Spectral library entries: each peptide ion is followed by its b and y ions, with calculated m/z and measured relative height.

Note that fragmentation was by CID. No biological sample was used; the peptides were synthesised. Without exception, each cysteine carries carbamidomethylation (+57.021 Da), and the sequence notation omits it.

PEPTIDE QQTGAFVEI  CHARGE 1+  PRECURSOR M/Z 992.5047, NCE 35
358.1721; 5% = b_3
360.2129; 2% = y_3
415.1936; 2% = b_4
486.2307; 18% = b_5
507.2813; 18% = y_4
578.3184; 1% = y_5
633.2991; 29% = b_6
635.3399; 5% = y_6
732.3675; 89% = b_7
736.3876; 55% = y_7
861.4101; 100% = b_8
864.4462; 1% = y_8

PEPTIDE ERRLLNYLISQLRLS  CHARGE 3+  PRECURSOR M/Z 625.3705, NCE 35
188.1212; 1% = y_3++
219.1339; 6% = y_2
221.6297; 4% = b_3++
278.1717; 4% = b_4++
286.1510; 2% = b_2
308.6925; 1% = y_5++
334.7137; 2% = b_5++
352.2085; 3% = y_6++
375.2350; 8% = y_3
391.7352; 15% = b_6++
442.2521; 16% = b_3
465.2926; 22% = y_8++
473.2669; 32% = b_7++
488.3191; 21% = y_4
529.8089; 34% = b_8++
546.8242; 30% = y_9++
555.3362; 10% = b_4
586.3510; 39% = b_9++
603.8457; 22% = y_10++
616.3777; 65% = y_5
629.8669; 6% = b_10++
660.3877; 1% = y_11++
668.4202; 5% = b_5
693.8962; 29% = b_11++
703.4097; 100% = y_6
750.4383; 15% = b_12++
782.4631; 4% = b_6
794.9803; 17% = y_13++
816.4938; 82% = y_7
828.4888; 5% = b_13++
929.5778; 33% = y_8
945.5265; 6% = b_7
1058.6106; 3% = b_8
1092.6411; 6% = y_9
1171.6946; 1% = b_9
1206.6841; 1% = y_10
1258.7267; 1% = b_10
1319.7682; 2% = y_11
1432.8522; 2% = y_12

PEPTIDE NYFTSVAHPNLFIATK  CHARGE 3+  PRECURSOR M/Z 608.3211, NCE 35
248.1605; 1% = y_2
278.1135; 26% = b_2
290.1787; 1% = y_5++
319.1976; 1% = y_3
425.1819; 20% = b_3
432.2816; 1% = y_4
452.2686; 4% = y_8++
509.2431; 2% = b_9++
520.7980; 7% = y_9++
526.2296; 4% = b_4
556.3166; 11% = y_10++
566.2645; 1% = b_10++
579.3501; 1% = y_5
613.2617; 1% = b_5
622.8066; 1% = b_11++
649.3668; 28% = y_12++
692.4341; 1% = y_6
696.3408; 1% = b_12++
699.8906; 100% = y_13++
712.3301; 3% = b_6
783.3672; 1% = b_7
788.4014; 1% = b_14++
806.4771; 1% = y_7
838.9252; 1% = b_15++
854.9565; 10% = y_15++
903.5298; 5% = y_8
920.4261; 1% = b_8
1040.5887; 1% = y_9
1111.6259; 1% = y_10
1131.5217; 1% = b_10
1297.7263; 1% = y_12
1504.7583; 1% = b_13

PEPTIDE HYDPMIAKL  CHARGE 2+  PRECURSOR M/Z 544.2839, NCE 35
257.1082; 1% = b_4++
260.1969; 16% = y_2
288.1829; 1% = y_5++
301.1295; 24% = b_2
322.6285; 1% = b_5++
331.2340; 17% = y_3
336.7093; 2% = y_6++
379.1705; 6% = b_6++
394.2227; 1% = y_7++
416.1565; 76% = b_3
444.3181; 14% = y_4
478.7366; 59% = b_8++
513.2092; 7% = b_4
575.3585; 1% = y_5
644.2497; 15% = b_5
672.4113; 92% = y_6
757.3338; 56% = b_6
787.4382; 25% = y_7
828.3709; 100% = b_7
950.5016; 15% = y_8
956.4658; 8% = b_8

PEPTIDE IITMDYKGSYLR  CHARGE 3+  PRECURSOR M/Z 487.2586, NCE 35
175.1190; 1% = y_1
227.1754; 10% = b_2
269.6528; 1% = y_4++
288.2030; 1% = y_2
298.1635; 1% = y_5++
328.2231; 2% = b_3
362.2110; 1% = y_6++
433.2280; 1% = b_7++
443.7427; 22% = y_7++
451.2664; 1% = y_3
459.2636; 1% = b_4
501.2562; 1% = y_8++
505.2548; 1% = b_9++
538.2984; 1% = y_4
566.7764; 5% = y_9++
574.2905; 4% = b_5
595.3198; 2% = y_5
617.3002; 100% = y_10++
673.8423; 9% = y_11++
723.4148; 1% = y_6
737.3538; 1% = b_6
865.4488; 1% = b_7
886.4781; 1% = y_7
922.4703; 1% = b_8
1001.5051; 1% = y_8

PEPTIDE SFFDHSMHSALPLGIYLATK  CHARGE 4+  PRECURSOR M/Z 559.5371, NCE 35
160.1024; 1% = y_3++
216.6445; 1% = y_4++
235.1077; 1% = b_2
248.1605; 2% = y_2
298.1761; 10% = y_5++
319.1976; 8% = y_3
330.4693; 1% = b_8+++
354.7182; 9% = y_6++
359.4800; 1% = b_9+++
361.1506; 1% = b_6++
382.1761; 1% = b_3
383.1590; 9% = b_10+++
383.2289; 9% = y_7++
426.6709; 1% = b_7++
432.2816; 22% = y_4
439.7709; 1% = y_8++
488.2973; 2% = y_9++
490.8993; 3% = b_13+++
495.2003; 1% = b_8++
497.2031; 1% = b_4
509.9065; 7% = b_14+++
534.6288; 1% = y_15+++
538.7164; 7% = b_9++
547.6012; 15% = b_15+++
574.2349; 1% = b_10++
580.3151; 1% = y_16+++
580.3579; 1% = y_11++
595.3450; 56% = y_5
601.9556; 13% = b_16+++
623.8739; 1% = y_12++
630.7770; 25% = b_11++
634.2620; 1% = b_5
679.3033; 17% = b_12++
697.0119; 4% = b_19+++
708.4291; 6% = y_6
716.7031; 1% = y_19+++
721.2940; 1% = b_6
735.8453; 29% = b_13++
757.9236; 1% = y_14++
764.3561; 100% = b_14++
765.4505; 64% = y_7
801.4396; 1% = y_15++
820.8981; 31% = b_15++
852.3345; 1% = b_7
869.9691; 1% = y_16++
878.5346; 1% = y_8
902.4298; 7% = b_16++
958.9718; 1% = b_17++
975.5873; 1% = y_9
989.3934; 1% = b_8
994.4904; 1% = b_18++
1076.4254; 1% = b_9
1088.6714; 1% = y_10
1147.4625; 1% = b_10
1260.5466; 1% = b_11

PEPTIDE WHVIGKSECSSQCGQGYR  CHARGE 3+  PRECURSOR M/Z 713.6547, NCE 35
262.1348; 1% = y_4++
297.1634; 1% = b_5++
324.1455; 22% = b_2
338.1823; 1% = y_2
361.2108; 1% = b_6++
370.6609; 1% = y_6++
395.2037; 3% = y_3
423.2139; 13% = b_3
469.2481; 2% = b_8++
478.2061; 2% = y_8++
521.7222; 1% = y_9++
523.2623; 3% = y_4
536.2980; 6% = b_4
549.2635; 2% = b_9++
580.2838; 7% = y_5
592.7795; 4% = b_10++
593.3195; 4% = b_5
601.7375; 4% = y_10++
636.2955; 3% = b_11++
666.2588; 4% = y_11++
700.3248; 7% = b_12++
721.4144; 1% = b_6
740.3145; 10% = y_6
773.8223; 1% = y_13++
780.3401; 3% = b_13++
802.3330; 19% = y_14++
808.4464; 2% = b_7
808.8508; 2% = b_14++
858.8751; 49% = y_15++
868.3730; 4% = y_7
872.8801; 2% = b_15++
908.4092; 100% = y_16++
937.4890; 2% = b_8
955.4050; 4% = y_8
982.9225; 3% = b_17++
1042.4370; 3% = y_9
1097.5197; 1% = b_9
1184.5518; 1% = b_10
1202.4678; 2% = y_10
1271.5837; 1% = b_11
1331.5103; 1% = y_11
1399.6423; 1% = b_12
1418.5424; 1% = y_12
1603.6588; 1% = y_14

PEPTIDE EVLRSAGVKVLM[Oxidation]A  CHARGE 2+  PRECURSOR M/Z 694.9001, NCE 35
229.1183; 2% = b_2
237.0903; 13% = y_2
342.2024; 3% = b_3
350.1744; 19% = y_3
357.2007; 1% = b_7++
367.2175; 1% = y_7++
446.2520; 1% = y_9++
449.2428; 5% = y_4
470.7823; 5% = b_9++
498.3035; 9% = b_4
520.3166; 40% = b_10++
524.3026; 3% = y_10++
576.8586; 54% = b_11++
577.3378; 54% = y_5
585.3355; 6% = b_5
630.3788; 14% = y_12++
650.3763; 23% = b_12++
656.3726; 18% = b_6
676.4062; 17% = y_6
713.3940; 9% = b_7
733.4277; 6% = y_7
804.4648; 3% = y_8
812.4625; 100% = b_8
891.4968; 7% = y_9
940.5574; 57% = b_9
1039.6259; 58% = b_10
1047.5979; 2% = y_10
1152.7100; 28% = b_11
1160.6820; 1% = y_11
1299.7454; 1% = b_12